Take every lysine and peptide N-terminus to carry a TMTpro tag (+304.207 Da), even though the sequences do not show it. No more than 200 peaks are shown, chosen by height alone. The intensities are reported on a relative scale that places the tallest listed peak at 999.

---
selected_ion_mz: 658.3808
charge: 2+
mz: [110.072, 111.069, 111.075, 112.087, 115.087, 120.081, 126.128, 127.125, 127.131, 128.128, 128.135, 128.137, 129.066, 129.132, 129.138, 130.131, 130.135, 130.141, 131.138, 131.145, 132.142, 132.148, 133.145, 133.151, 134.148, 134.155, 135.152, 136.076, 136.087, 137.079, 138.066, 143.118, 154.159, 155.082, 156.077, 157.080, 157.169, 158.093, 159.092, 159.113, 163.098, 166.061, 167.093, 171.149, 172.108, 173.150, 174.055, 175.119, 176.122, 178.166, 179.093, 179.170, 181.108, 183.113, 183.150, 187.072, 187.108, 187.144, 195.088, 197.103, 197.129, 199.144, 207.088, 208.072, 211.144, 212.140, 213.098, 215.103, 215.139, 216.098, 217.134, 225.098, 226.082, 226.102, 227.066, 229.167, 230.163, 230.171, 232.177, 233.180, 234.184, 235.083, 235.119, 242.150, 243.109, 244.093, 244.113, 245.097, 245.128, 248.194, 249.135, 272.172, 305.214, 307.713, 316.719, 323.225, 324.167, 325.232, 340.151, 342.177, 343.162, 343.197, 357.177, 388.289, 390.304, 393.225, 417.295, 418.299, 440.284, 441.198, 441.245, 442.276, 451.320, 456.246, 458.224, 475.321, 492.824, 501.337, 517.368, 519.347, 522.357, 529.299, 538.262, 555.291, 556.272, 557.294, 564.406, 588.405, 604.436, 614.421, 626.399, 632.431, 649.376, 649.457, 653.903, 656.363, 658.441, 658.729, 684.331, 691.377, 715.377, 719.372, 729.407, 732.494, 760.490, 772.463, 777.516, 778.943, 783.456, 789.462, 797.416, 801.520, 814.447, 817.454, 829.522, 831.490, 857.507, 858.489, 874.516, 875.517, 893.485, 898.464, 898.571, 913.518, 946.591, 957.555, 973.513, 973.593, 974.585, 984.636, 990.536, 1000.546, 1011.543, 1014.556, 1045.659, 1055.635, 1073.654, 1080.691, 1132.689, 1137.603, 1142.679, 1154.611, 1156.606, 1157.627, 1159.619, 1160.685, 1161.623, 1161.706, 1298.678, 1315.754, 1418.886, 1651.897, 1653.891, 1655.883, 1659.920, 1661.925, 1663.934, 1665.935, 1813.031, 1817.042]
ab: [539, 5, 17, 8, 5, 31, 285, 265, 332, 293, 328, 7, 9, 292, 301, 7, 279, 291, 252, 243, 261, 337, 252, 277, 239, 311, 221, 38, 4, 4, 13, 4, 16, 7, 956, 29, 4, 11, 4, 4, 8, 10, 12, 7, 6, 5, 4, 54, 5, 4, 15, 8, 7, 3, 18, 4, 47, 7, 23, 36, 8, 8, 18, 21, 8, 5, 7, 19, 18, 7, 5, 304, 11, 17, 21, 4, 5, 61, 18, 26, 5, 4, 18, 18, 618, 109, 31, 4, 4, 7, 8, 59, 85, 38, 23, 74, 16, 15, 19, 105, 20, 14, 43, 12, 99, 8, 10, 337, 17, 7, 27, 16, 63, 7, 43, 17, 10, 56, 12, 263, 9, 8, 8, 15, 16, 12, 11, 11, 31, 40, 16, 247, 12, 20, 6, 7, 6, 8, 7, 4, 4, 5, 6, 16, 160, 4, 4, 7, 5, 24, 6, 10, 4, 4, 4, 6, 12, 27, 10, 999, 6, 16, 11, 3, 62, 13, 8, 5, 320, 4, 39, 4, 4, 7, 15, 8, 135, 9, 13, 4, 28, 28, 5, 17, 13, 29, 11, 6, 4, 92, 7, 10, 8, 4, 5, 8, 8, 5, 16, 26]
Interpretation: ITLQDVVSH
Conf.: 0.99
Mods: only the fixed ones; Formula: C52[13C]7H99N13[15N]2O18; Calculated mass: 1314.7468 Da; Mass error: +0.2 ppm; Matched intensity: 88%; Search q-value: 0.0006; Protein match: Ras GTPase-activating-like protein IQGAP1 (IQGAP1, P46940); Measured neutral mass: 1314.747 Da; Stretches of unproven order: none
Peaks accounted for:
m/z 156.077: y1
m/z 243.109: y2
m/z 342.177: y3
m/z 441.245: y4
m/z 556.272: y5
m/z 684.331: y6
m/z 797.416: y7
m/z 898.464: y8
m/z 418.299: b1
m/z 519.347: b2
m/z 632.431: b3
m/z 760.490: b4
m/z 875.517: b5
m/z 974.585: b6
m/z 1073.654: b7
m/z 1160.685: b8
m/z 138.066: y1-H2O
m/z 225.098: y2-H2O
m/z 324.167: y3-H2O
m/z 538.262: y5-H2O
m/z 501.337: b2-H2O
m/z 614.421: b3-H2O
m/z 857.507: b5-H2O
m/z 858.489: b5-NH3
m/z 957.555: b6-NH3
m/z 1055.635: b7-H2O
m/z 1142.679: b8-H2O
m/z 390.304: a1
m/z 604.436: a3
m/z 732.494: a4
m/z 946.591: a6
m/z 1045.659: a7
m/z 1132.689: a8
m/z 649.376: precursor-H2O 2+
m/z 1315.754: precursor
m/z 159.113: internal VS-CO
m/z 171.149: internal VV-CO
m/z 187.108: internal VS
m/z 187.144: internal TL-CO
m/z 197.129: internal TL-H2O
m/z 199.144: internal VV
m/z 215.103: internal DV
m/z 215.139: internal TL
m/z 216.098: internal QD-CO
m/z 242.150: internal LQ
m/z 244.093: internal QD
m/z 343.162: internal QDV
m/z 343.197: internal TLQ
m/z 357.177: internal LQD
m/z 456.246: internal LQDV
m/z 458.224: internal TLQD
m/z 110.072: immonium H
m/z 305.214: cleaved tag
m/z 126.128: reporter ion
m/z 127.125: reporter ion
m/z 127.131: reporter ion
m/z 128.128: reporter ion
m/z 128.135: reporter ion
m/z 128.137: reporter ion
m/z 129.132: reporter ion
m/z 129.138: reporter ion
m/z 130.131: reporter ion
m/z 130.135: reporter ion
m/z 130.141: reporter ion
m/z 131.138: reporter ion
m/z 131.145: reporter ion
m/z 132.142: reporter ion
m/z 132.148: reporter ion
m/z 133.145: reporter ion
m/z 133.151: reporter ion
m/z 134.148: reporter ion
m/z 134.155: reporter ion
m/z 135.152: reporter ion
m/z 111.075: immonium H M+1
m/z 157.080: y1 M+1
m/z 226.102: y2-H2O M+1
m/z 244.113: y2 M+1
m/z 245.097: internal QD M+1

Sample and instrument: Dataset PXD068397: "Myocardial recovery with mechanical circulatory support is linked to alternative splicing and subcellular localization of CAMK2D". The analysed material came from Homo sapiens. The proteins had been digested by trypsin. Spectra were acquired on Q Exactive HF-X. Multiply charged fragments may be listed at their singly charged m/z, since the data were charge-deconvoluted.